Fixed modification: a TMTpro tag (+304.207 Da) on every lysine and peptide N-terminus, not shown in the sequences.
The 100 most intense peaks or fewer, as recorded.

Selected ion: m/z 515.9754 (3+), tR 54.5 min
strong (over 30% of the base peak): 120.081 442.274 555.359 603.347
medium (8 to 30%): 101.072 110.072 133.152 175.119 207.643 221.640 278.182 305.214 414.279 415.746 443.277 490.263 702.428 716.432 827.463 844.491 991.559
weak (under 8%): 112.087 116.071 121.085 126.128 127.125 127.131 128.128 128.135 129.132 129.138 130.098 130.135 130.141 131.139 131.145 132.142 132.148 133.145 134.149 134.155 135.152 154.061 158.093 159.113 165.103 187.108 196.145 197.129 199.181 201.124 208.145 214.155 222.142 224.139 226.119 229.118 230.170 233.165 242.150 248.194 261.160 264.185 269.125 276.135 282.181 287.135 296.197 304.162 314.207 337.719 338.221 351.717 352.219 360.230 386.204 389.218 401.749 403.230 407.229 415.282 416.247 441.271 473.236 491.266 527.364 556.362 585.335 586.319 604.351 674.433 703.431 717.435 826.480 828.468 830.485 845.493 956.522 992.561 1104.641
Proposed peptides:
1. HLFQLLSVER (99%)
Modifications: only the fixed ones; Elemental formula: C65[13C]7H117N17[15N]2O18; Mass error: +2.9 ppm; Cleavages seen: 9 of 9; Protein match: Golgi-specific brefeldin A-resistance guanine nucleotide exchange factor 1 (Gbf1, Q6DFZ1); Protein positions: 460-469; Species: Mus musculus; Precursor neutral mass: 1544.904 Da
Labelled peaks: 442.27 b1; 120.08 F immonium; 603.35 y5; 555.36 b2; 716.43 y6; 175.12 y1; 490.26 y4; 414.28 a1; 221.64 b1++; 844.49 y7; 827.46 y7-NH3; 278.18 b2++; 415.75 b4++; 702.43 b3; 991.56 y8; 110.07 H immonium; 101.07 Q immonium; 443.28 b1 isotope; 133.15 reporter ion; 305.21 whole tag; 276.14 internal FQ; 129.13 reporter ion; 131.15 reporter ion; 717.44 y6 isotope; 604.35 y5 isotope; 127.13 reporter ion; 130.14 reporter ion; 287.14 y2-NH3; 132.15 reporter ion; 134.16 reporter ion; 351.72 b3++; 129.14 reporter ion; 133.15 reporter ion; 128.14 reporter ion; 130.14 reporter ion; 127.13 reporter ion; 131.14 reporter ion; 845.49 y7 isotope; 128.13 reporter ion; 126.13 reporter ion; 132.14 reporter ion; 134.15 reporter ion; 527.36 a2; 556.36 b2 isotope; 135.15 reporter ion; 403.23 y3; 416.25 b4++ isotope; 828.47 y7-NH3 isotope; 826.48 y7-H2O; 233.17 internal LF-CO; 158.09 y1-NH3; 304.16 y2; 674.43 a3; 491.27 y4 isotope; 386.20 y3-NH3; 159.11 internal SV-CO; 703.43 b3 isotope; 992.56 y8 isotope; 473.24 y4-NH3; 187.11 internal SV; 214.16 internal QL-CO; 201.12 internal LS; 830.49 b4; 415.28 a1 isotope; 112.09 R-NH3 immonium; 242.15 internal QL; 1104.64 y9; 389.22 internal LFQ; 352.22 b3++ isotope; 586.32 y5-NH3; 314.21 internal LLS; 261.16 internal LF; 121.09 F immonium isotope; 407.23 b4-NH3++; 296.20 internal LLS-H2O; 229.12 internal VE; 222.14 b1++ isotope; 585.34 y5-H2O

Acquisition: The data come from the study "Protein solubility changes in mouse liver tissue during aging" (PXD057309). Source species: Mus musculus. Sample conditions: run type: fraction series; material: liver; fraction: 15. Digestion was done with trypsin. The spectra come from Orbitrap Exploris 480, and fragmentation was by HCD.